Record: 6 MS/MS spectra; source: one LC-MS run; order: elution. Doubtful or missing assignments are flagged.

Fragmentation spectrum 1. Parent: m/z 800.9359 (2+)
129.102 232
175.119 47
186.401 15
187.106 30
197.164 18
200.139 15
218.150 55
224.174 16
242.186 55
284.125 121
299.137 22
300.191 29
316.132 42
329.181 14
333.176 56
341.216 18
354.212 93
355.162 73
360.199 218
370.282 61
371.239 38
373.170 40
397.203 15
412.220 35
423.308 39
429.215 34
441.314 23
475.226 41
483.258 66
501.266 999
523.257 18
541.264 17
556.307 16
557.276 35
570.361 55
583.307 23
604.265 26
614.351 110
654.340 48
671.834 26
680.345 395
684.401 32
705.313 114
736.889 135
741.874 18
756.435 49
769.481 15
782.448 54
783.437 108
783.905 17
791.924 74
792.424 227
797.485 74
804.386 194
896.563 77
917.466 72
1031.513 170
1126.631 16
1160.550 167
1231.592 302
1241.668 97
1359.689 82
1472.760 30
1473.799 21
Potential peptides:
1) KLKAENIVTEDGQR - 0.99
Calculated mass: 1599.8580 Da | Intensity explained: 53% | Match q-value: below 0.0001 | Measured neutral mass: 1599.857 Da | Order taken from the database: G12-Q13
Peak annotations:
129.102 232 ?
175.119 47 y1
186.401 15 ?
187.106 30 ?
197.164 18 ?
200.139 15 int KA
218.150 55 ?
224.174 16 b2-18
242.186 55 b2
284.125 121 ?
299.137 22 ?
300.191 29 ?
316.132 42 ?
329.181 14 int KAE
333.176 56 ?
341.216 18 ?
354.212 93 ?
355.162 73 ?
360.199 218 y3
370.282 61 b3
371.239 38 ?
373.170 40 ?
397.203 15 ?
412.220 35 ?
423.308 39 b4-18
429.215 34 ?
441.314 23 b4
475.226 41 y4
483.258 66 ?
501.266 999 ?
523.257 18 ?
541.264 17 ?
556.307 16 ?
557.276 35 ?
570.361 55 b5
583.307 23 ?
604.265 26 y5
614.351 110 ?
654.340 48 ?
671.834 26 y12-17^2
680.345 395 y12^2
684.401 32 b6
705.313 114 y6
736.889 135 y13^2
741.874 18 ?
756.435 49 ?
769.481 15 ?
782.448 54 ?
783.437 108 ?
783.905 17 ?
791.924 74 precursor-18^2
792.424 227 precursor-17^2
797.485 74 b7
804.386 194 y7
896.563 77 b8
917.466 72 y8
1031.513 170 y9
1126.631 16 b10
1160.550 167 y10
1231.592 302 y11
1241.668 97 b11
1359.689 82 y12
1472.760 30 y13
1473.799 21 ?

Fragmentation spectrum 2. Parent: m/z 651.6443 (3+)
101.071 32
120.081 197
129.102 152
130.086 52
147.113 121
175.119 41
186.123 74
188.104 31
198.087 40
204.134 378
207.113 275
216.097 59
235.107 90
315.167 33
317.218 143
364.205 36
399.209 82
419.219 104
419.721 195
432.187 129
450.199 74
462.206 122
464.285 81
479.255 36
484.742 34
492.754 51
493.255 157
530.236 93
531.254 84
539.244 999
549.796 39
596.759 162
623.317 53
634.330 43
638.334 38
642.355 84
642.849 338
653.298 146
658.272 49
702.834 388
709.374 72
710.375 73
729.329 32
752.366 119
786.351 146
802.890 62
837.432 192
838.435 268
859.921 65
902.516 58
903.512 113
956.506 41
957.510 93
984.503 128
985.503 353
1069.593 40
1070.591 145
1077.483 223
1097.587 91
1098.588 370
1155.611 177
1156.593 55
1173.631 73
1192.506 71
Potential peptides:
1) SFNTVVIDPGHGGHDSGTR - 0.99
Calculated mass: 1951.9137 Da | Intensity explained: 44% | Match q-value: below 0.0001 | Measured neutral mass: 1951.911 Da | Order taken from the database: S1-F2, P9-G10, G13-T18
Peak annotations:
101.071 32 ?
120.081 197 imm. F
129.102 152 ?
130.086 52 ?
147.113 121 ?
175.119 41 y1
186.123 74 ?
188.104 31 int NT-28
198.087 40 int NT-18
204.134 378 ?
207.113 275 a2
216.097 59 int NT
235.107 90 b2
315.167 33 int NTV
317.218 143 ?
364.205 36 ?
399.209 82 ?
419.219 104 ?
419.721 195 ?
432.187 129 b4-18
450.199 74 b4
462.206 122 y9^2
464.285 81 ?
479.255 36 ?
484.742 34 ?
492.754 51 ?
493.255 157 ?
530.236 93 y11-18^2
531.254 84 b5-18
539.244 999 y11^2
549.796 39 ?
596.759 162 y12^2
623.317 53 ?
634.330 43 ?
638.334 38 ?
642.355 84 ?
642.849 338 ?
653.298 146 y13^2
658.272 49 ?
702.834 388 y14^2
709.374 72 ?
710.375 73 ?
729.329 32 y7
752.366 119 y15^2
786.351 146 y8
802.890 62 y16^2
837.432 192 ?
838.435 268 ?
859.921 65 y17^2
902.516 58 ?
903.512 113 ?
956.506 41 ?
957.510 93 ?
984.503 128 ?
985.503 353 ?
1069.593 40 ?
1070.591 145 ?
1077.483 223 y11
1097.587 91 ?
1098.588 370 ?
1155.611 177 ?
1156.593 55 ?
1173.631 73 ?
1192.506 71 y12
Apparently also in the isolation window: NQRPAAAQFLGK (2+), giving y1 at 147.113 | y2 at 204.134 | y3 at 317.218 | b3 at 399.209 | y4 at 464.285 | b6 at 638.334 | b7 at 709.374 | b8 at 837.432 | b9 at 984.503 | b10 at 1097.587

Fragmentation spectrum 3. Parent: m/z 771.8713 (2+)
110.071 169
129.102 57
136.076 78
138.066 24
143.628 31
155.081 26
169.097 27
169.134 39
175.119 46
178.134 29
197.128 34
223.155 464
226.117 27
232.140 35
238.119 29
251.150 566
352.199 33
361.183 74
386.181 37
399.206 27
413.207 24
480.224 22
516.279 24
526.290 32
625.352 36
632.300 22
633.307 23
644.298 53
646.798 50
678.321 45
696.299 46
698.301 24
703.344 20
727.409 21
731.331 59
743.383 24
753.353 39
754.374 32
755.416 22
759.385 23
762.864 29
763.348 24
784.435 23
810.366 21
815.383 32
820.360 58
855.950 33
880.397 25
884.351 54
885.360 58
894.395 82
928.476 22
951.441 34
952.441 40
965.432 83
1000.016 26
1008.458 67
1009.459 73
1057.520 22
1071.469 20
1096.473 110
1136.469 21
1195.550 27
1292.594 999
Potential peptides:
1) HLPVMAYSPADEGR - 0.50
2) HIPVMAYSPADEGR - 0.50
Leucine and isoleucine cannot be told apart here.
Measured neutral mass: 1541.728 Da
Peak annotations (best match):
110.071 169 imm. H
129.102 57 ?
136.076 78 imm. Y
138.066 24 ?
143.628 31 ?
155.081 26 ?
169.097 27 int PA
169.134 39 int PV-28
175.119 46 y1
178.134 29 ?
197.128 34 int PV
223.155 464 a2
226.117 27 ?
232.140 35 y2
238.119 29 ?
251.150 566 b2
352.199 33 ?
361.183 74 y3
386.181 37 ?
399.206 27 int PVMA
413.207 24 ?
480.224 22 ?
516.279 24 ?
526.290 32 ?
625.352 36 ?
632.300 22 ?
633.307 23 ?
644.298 53 y6
646.798 50 y12^2
678.321 45 ?
696.299 46 ?
698.301 24 ?
703.344 20 y13^2
727.409 21 ?
731.331 59 y7
743.383 24 ?
753.353 39 ?
754.374 32 ?
755.416 22 ?
759.385 23 ?
762.864 29 precursor-18^2
763.348 24 ?
784.435 23 ?
810.366 21 ?
815.383 32 ?
820.360 58 ?
855.950 33 ?
880.397 25 ?
884.351 54 ?
885.360 58 ?
894.395 82 y8
928.476 22 ?
951.441 34 ?
952.441 40 ?
965.432 83 y9
1000.016 26 ?
1008.458 67 ?
1009.459 73 ?
1057.520 22 ?
1071.469 20 ?
1096.473 110 y10
1136.469 21 ?
1195.550 27 y11
1292.594 999 y12
Apparently also in the isolation window: TLHPDNMAAGPASYGMTDTM(ox)GR (3+), giving b3 at 352.199 | y4 at 480.224 | b6 at 678.321 | y6 at 696.299 | b8 at 880.397 | b9 at 951.441 | b10 at 1008.458

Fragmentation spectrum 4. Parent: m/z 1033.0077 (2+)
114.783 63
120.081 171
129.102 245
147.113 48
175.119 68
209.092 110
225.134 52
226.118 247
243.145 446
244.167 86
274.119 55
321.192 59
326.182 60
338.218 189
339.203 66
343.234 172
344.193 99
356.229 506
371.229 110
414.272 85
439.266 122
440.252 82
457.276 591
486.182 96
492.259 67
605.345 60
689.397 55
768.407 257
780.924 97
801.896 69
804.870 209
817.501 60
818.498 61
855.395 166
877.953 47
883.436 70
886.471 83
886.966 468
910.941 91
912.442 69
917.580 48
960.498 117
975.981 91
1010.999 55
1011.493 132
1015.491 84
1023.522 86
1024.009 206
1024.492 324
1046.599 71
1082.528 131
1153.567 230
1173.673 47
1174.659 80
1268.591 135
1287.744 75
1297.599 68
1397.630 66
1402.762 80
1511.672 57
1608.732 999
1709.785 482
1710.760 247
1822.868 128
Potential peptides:
1) NKITPNEDAAQDYLTCLR - 0.99
Calculated mass: 2063.9946 Da | Intensity explained: 64% | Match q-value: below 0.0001 | Measured neutral mass: 2064.001 Da | Order taken from the database: T15-L17
Peak annotations:
114.783 63 ?
120.081 171 ?
129.102 245 ?
147.113 48 ?
175.119 68 y1
209.092 110 ?
225.134 52 b2-18
226.118 247 b2-17
243.145 446 b2
244.167 86 ?
274.119 55 ?
321.192 59 ?
326.182 60 ?
338.218 189 b3-18
339.203 66 b3-17
343.234 172 int KIT
344.193 99 ?
356.229 506 b3
371.229 110 ?
414.272 85 ?
439.266 122 b4-18
440.252 82 b4-17
457.276 591 b4
486.182 96 ?
492.259 67 y4
605.345 60 y5
689.397 55 ?
768.407 257 y6
780.924 97 ?
801.896 69 ?
804.870 209 y14^2
817.501 60 ?
818.498 61 ?
855.395 166 y15^2
877.953 47 ?
883.436 70 y7
886.471 83 ?
886.966 468 ?
910.941 91 ?
912.442 69 b8
917.580 48 ?
960.498 117 ?
975.981 91 y17^2
1010.999 55 ?
1011.493 132 y8
1015.491 84 ?
1023.522 86 ?
1024.009 206 ?
1024.492 324 precursor-17^2
1046.599 71 ?
1082.528 131 y9
1153.567 230 y10
1173.673 47 ?
1174.659 80 ?
1268.591 135 y11
1287.744 75 ?
1297.599 68 b12
1397.630 66 y12
1402.762 80 ?
1511.672 57 y13
1608.732 999 y14
1709.785 482 y15
1710.760 247 ?
1822.868 128 y16

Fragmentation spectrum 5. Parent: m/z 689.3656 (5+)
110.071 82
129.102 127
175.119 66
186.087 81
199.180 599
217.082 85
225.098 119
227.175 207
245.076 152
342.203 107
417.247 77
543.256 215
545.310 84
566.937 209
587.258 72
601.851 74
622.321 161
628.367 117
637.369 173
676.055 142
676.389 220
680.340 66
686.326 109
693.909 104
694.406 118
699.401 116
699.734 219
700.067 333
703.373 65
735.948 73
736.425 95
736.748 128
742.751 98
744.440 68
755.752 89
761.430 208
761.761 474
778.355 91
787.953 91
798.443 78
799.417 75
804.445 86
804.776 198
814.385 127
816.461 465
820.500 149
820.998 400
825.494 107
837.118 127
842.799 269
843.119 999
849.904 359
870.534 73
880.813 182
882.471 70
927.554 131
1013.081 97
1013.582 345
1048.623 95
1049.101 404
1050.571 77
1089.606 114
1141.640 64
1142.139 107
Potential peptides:
1) SHGSFAVIAHVHPDGDAIGSTLALGEALKQMGKK - 0.90
Calculated mass: 3441.7827 Da | Intensity explained: 28% | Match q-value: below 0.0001 | Measured neutral mass: 3441.792 Da | Order taken from the database: S1-H2, G3-A6, A9-H12, P13-D16, G25-K34
Peak annotations:
110.071 82 imm. H
129.102 127 y1-18
175.119 66 ?
186.087 81 ?
199.180 599 ?
217.082 85 ?
225.098 119 b2
227.175 207 ?
245.076 152 ?
342.203 107 ?
417.247 77 ?
543.256 215 b16^3
545.310 84 y10^2
566.937 209 b17^3
587.258 72 b6
601.851 74 y11^2
622.321 161 b12^2
628.367 117 y12-18^2
637.369 173 y12^2
676.055 142 ?
676.389 220 ?
680.340 66 ?
686.326 109 b7
693.909 104 y13^2
694.406 118 y13^2+i
699.401 116 ?
699.734 219 ?
700.067 333 ?
703.373 65 ?
735.948 73 ?
736.425 95 ?
736.748 128 ?
742.751 98 ?
744.440 68 y14^2
755.752 89 ?
761.430 208 ?
761.761 474 ?
778.355 91 ?
787.953 91 y15^2
798.443 78 ?
799.417 75 b8
804.445 86 ?
804.776 198 ?
814.385 127 b16^2
816.461 465 y16^2
820.500 149 ?
820.998 400 ?
825.494 107 ?
837.118 127 ?
842.799 269 ?
843.119 999 ?
849.904 359 b17^2
870.534 73 ?
880.813 182 ?
882.471 70 ?
927.554 131 ?
1013.081 97 ?
1013.582 345 ?
1048.623 95 ?
1049.101 404 ?
1050.571 77 ?
1089.606 114 y10
1141.640 64 ?
1142.139 107 ?

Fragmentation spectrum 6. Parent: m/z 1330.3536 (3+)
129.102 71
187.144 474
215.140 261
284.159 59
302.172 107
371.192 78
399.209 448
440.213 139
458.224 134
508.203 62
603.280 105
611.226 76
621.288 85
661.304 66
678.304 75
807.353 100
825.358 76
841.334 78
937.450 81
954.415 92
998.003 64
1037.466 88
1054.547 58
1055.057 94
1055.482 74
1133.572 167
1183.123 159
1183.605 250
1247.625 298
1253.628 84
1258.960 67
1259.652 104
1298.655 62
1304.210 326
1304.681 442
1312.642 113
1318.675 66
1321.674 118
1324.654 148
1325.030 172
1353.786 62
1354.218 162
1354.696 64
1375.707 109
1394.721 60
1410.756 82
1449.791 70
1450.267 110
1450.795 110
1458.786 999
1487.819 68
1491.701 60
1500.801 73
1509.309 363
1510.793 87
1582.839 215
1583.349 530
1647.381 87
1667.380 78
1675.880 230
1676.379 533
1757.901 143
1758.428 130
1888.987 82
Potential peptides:
1) TISSSYGEFTPLVLEGTVLFQTKDKNPVYIFDHSR - 0.90
Calculated mass: 3988.0258 Da | Intensity explained: 66% | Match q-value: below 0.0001 | Measured neutral mass: 3988.039 Da | Order taken from the database: T1-I2, S4-Y6, P11-E15, G16-V18, F20-D24, P27-V28, Y29-I30, F31-D32, H33-R35
Peak annotations:
129.102 71 ?
187.144 474 a2
215.140 261 b2
284.159 59 b3-18
302.172 107 b3
371.192 78 b4-18
399.209 448 y3
440.213 139 ?
458.224 134 b5-18
508.203 62 ?
603.280 105 ?
611.226 76 ?
621.288 85 b6-18
661.304 66 y5
678.304 75 b7-18
807.353 100 b8-18
825.358 76 b8
841.334 78 ?
937.450 81 y7
954.415 92 b9-18
998.003 64 y16^2
1037.466 88 ?
1054.547 58 y17^2
1055.057 94 y17^2+i
1055.482 74 b10-18
1133.572 167 y9
1183.123 159 y20^2
1183.605 250 ?
1247.625 298 y10
1253.628 84 ?
1258.960 67 ?
1259.652 104 ?
1298.655 62 b24-18^2
1304.210 326 ?
1304.681 442 ?
1312.642 113 ?
1318.675 66 ?
1321.674 118 ?
1324.654 148 precursor-17^3
1325.030 172 ?
1353.786 62 ?
1354.218 162 ?
1354.696 64 ?
1375.707 109 y11
1394.721 60 ?
1410.756 82 ?
1449.791 70 y25-18^2
1450.267 110 y25-17^2
1450.795 110 ?
1458.786 999 y25^2
1487.819 68 ?
1491.701 60 ?
1500.801 73 y26-17^2
1509.309 363 y26^2
1510.793 87 ?
1582.839 215 y27^2
1583.349 530 y27^2+i
1647.381 87 y28^2
1667.380 78 y29-17^2
1675.880 230 y29^2
1676.379 533 y29^2+i
1757.901 143 ?
1758.428 130 ?
1888.987 82 ?

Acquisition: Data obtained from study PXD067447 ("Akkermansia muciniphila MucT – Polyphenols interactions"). The material is from Akkermansia muciniphila ATCC BAA-835. The study examines how the gut bacterium Akkermansia muciniphila MucT adapts at the proteome level to dietary proanthocyanidins, with attention to iron acquisition and xenosiderophore uptake. Cultures were grown in basal medium with cranberry PACs, grape skin PACs, urolithin A or a vehicle control, in triplicate, and harvested after 12 and 21 hours. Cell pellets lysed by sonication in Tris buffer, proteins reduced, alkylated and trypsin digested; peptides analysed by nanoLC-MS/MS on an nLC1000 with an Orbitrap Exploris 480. Conditions of this sample: strain: MucT (ATCC BAA-835); material: cells; medium: basal medium; treatment: vehicle control; time: 21 h. The peptides result from digestion with trypsin. For these measurements the instrument was Orbitrap Exploris 480 and fragmentation was done by HCD.